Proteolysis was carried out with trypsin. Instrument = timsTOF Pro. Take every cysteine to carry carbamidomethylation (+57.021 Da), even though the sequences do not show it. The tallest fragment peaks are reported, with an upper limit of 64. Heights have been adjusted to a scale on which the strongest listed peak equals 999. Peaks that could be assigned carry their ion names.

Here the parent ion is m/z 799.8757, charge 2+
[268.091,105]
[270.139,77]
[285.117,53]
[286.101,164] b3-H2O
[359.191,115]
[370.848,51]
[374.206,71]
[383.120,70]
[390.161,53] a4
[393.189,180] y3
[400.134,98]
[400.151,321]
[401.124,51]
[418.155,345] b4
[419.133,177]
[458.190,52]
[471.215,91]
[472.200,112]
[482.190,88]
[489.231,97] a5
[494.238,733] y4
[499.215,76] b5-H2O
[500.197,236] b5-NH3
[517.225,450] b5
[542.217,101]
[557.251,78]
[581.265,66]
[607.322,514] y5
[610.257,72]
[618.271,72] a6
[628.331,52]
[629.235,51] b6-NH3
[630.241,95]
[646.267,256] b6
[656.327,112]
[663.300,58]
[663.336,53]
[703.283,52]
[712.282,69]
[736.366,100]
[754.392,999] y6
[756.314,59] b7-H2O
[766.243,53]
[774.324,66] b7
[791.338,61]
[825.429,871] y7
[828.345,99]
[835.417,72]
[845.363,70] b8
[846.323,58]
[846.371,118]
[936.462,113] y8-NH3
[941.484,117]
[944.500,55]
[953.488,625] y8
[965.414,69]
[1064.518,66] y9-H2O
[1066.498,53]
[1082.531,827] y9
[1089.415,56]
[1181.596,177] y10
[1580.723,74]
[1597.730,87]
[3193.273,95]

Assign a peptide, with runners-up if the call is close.
DSTNVEQAFLTMSR
Match probability: 99%

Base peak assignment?
At m/z 754.392 the ion is y6, which denotes the last 6 residues (FLTMSR), charge 1+.

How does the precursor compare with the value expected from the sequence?
Calculation gives m/z 799.8776, hence an error of -2.4 ppm.

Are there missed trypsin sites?
No.